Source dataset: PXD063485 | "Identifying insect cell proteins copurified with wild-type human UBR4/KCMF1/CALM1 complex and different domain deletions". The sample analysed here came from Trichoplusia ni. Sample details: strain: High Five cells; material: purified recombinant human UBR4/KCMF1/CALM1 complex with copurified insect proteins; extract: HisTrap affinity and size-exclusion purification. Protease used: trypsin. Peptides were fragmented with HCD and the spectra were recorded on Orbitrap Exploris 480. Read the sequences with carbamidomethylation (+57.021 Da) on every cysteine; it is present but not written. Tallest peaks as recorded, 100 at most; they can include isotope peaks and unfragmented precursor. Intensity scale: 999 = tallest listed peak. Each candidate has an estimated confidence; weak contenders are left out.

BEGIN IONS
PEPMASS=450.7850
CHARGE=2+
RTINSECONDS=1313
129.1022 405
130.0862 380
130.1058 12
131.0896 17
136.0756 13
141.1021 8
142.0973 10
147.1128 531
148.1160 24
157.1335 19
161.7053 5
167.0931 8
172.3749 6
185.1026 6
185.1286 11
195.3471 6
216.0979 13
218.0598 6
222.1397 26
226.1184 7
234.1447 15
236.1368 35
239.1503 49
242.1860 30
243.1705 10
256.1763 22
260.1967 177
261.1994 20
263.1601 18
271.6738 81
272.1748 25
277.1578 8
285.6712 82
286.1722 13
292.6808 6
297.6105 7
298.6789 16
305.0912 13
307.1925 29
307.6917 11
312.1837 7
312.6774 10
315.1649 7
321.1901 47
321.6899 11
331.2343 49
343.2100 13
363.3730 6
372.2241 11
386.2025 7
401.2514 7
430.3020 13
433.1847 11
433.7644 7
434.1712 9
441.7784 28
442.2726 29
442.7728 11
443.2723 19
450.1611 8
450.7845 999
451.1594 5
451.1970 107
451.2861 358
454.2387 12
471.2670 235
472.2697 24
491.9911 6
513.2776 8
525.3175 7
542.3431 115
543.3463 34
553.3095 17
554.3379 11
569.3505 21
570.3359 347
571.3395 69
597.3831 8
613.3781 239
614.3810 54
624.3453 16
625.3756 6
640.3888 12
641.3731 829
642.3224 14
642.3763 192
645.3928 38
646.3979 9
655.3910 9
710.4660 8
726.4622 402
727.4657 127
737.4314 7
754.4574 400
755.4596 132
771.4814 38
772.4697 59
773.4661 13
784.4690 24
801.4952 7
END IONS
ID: VRSQVALK
Certainty: near certain
Close rivals: none found
Theoretical neutral mass: 899.5553 Da | Precursor mass error: +0.2 ppm | Share of listed intensity explained: 91% | Backbone bonds with an ion: 7 of 7 | Organism: Trichoplusia ni | Residues whose order the peaks leave open: none
Ion assignments:
129.1022  y1-H2O
130.0862  y1-NH3
130.1058  y1-H2O+i
131.0896  y1-NH3+i
147.1128  y1
148.1160  y1+i
157.1335  int(AL-CO)
185.1286  int(AL)
216.0979  int(SQ)
236.1368  b4^2
239.1503  b2-NH3
242.1860  y2-H2O
243.1705  y2-NH3
256.1763  b2
260.1967  y2
261.1994  y2+i
277.1578  b5-NH3^2
285.6712  b5^2
286.1722  b5^2+i
312.1837  b6-H2O^2
312.6774  b6-NH3^2
315.1649  int(SQV)
321.1901  b6^2
321.6899  b6^2+i
331.2343  y3
343.2100  b3
386.2025  int(SQVA)
401.2514  y7^2
430.3020  y4
441.7784  precursor-H2O^2
442.2726  precursor-NH3^2
442.7728  precursor-NH3^2+i
443.2723  a4
450.7845  precursor^2
451.2861  precursor^2+i
454.2387  b4-NH3
471.2670  b4
472.2697  b4+i
542.3431  a5
543.3463  a5+i
553.3095  b5-NH3
570.3359  b5
571.3395  b5+i
613.3781  a6
614.3810  a6+i
624.3453  b6-NH3
641.3731  b6
642.3763  b6+i
645.3928  y6
646.3979  y6+i
726.4622  a7
727.4657  a7+i
737.4314  b7-NH3
754.4574  b7
755.4596  b7+i
784.4690  y7-NH3
801.4952  y7